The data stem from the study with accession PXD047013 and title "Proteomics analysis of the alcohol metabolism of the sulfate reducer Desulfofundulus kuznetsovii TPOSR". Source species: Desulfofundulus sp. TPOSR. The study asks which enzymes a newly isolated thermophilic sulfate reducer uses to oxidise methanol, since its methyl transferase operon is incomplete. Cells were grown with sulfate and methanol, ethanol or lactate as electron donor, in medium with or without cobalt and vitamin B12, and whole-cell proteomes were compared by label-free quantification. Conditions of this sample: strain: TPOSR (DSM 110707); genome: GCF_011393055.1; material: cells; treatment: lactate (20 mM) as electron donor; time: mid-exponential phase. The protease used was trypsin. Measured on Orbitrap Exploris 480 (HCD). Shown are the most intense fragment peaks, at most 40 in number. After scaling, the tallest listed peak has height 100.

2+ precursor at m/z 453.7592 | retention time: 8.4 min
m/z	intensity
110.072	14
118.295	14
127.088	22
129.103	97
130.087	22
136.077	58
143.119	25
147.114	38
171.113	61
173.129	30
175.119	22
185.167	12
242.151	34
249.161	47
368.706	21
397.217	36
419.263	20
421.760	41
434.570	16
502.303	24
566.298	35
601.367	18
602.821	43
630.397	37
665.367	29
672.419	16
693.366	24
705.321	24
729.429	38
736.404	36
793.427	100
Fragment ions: y1 (147.114) | y4 (419.263) | y5 (566.298) | y6 (665.367) | y7 (736.404) | y7++ (368.706) | y8 (793.427) | y8++ (397.217) | b2 (171.113) | b3 (242.151) | y1-H2O (129.103) | y1-NH3 (130.087) | y5-CH4SO (502.303) | y6-CH4SO (601.367) | y8-CH4SO (729.429) | a2 (143.119) | precursor-CH4SO++ (421.760)
Sequences that fit:
* LGAVM[Oxidation]GSKK, firm, 99%
PTMs: oxidation on M5
Precursor mass error: +3.8 ppm
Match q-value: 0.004
Source protein: Aldehyde:ferredoxin oxidoreductase (SAMN02745219_01163, A0A1M6EA57)
Position in protein: 190-198
Termini: one end was not made by the enzyme